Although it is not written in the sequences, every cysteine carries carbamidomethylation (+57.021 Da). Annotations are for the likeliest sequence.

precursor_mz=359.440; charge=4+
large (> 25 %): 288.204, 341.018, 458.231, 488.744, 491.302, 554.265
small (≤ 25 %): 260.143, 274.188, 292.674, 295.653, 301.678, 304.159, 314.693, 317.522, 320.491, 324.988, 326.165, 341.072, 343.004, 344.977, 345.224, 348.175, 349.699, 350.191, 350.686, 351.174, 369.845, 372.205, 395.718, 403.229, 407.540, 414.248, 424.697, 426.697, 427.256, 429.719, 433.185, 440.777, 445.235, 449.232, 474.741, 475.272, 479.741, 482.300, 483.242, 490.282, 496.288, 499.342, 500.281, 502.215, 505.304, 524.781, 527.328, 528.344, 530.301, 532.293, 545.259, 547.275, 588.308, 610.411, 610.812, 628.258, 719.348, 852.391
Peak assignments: 475.272 y4, 295.653 y5²⁺, 719.348 y6, 424.697 y7²⁺, 488.744 y8²⁺, 326.165 y8³⁺, 554.265 y9²⁺, 369.845 y9³⁺, 610.812 y10²⁺, 407.540 y10³⁺, 445.235 y11³⁺, 351.174 y6-H2O²⁺, 479.741 y8-H2O²⁺, 545.259 y9-H2O²⁺, 349.699 b6-H2O²⁺, 350.191 b6-NH3²⁺, 502.215 internal-KEED
Top candidate: TLIMKEEDSGRR, 99%
PTMs: none | Formula: C58H103N19O21S | Monoisotopic mass: 1433.7297 Da | Matched intensity: 33% | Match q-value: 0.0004 | Source protein: Adenylate/guanylate cyclase domain protein (MXAN_4188, Q1D4R0) | Location: 339-350 | Species: Myxococcus xanthus | Observed mass: 1433.731 Da

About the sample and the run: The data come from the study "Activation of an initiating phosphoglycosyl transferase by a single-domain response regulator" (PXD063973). Organism(s): Myxococcus xanthus DK 1622. Sample conditions: strain: DK1622 background; material: cells. Protein cleavage by trypsin. Fragmentation: HCD; instrument: Orbitrap Exploris 480.